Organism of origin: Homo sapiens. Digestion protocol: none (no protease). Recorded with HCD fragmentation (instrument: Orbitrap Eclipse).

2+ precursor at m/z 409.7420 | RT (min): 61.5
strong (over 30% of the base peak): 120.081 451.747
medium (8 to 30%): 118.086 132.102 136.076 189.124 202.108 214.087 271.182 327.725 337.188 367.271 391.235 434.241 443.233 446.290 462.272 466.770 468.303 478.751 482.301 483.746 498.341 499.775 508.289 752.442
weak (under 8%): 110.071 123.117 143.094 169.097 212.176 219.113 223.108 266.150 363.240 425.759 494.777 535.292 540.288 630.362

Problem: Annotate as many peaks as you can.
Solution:
| m/z | ion |
|---|---|
| 118.086 | y1+ +V |
| 189.124 | y2+ +A |
| 482.301 | y5+ +PPV |
| 169.097 | b2+ +AP |
| 337.188 | b4+ +AP |
| 434.241 | b5+ +P |
| 630.362 | b7+ +PV |

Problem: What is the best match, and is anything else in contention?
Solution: APAPPPVAV
Probability correct: 0.99
Other possibilities: none

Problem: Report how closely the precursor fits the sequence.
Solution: The deviation from the calculated m/z of 409.7422 is -0.4 ppm.

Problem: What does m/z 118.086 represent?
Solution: mz=118.086; ion=y1+; description=the last residue (V), charge 1+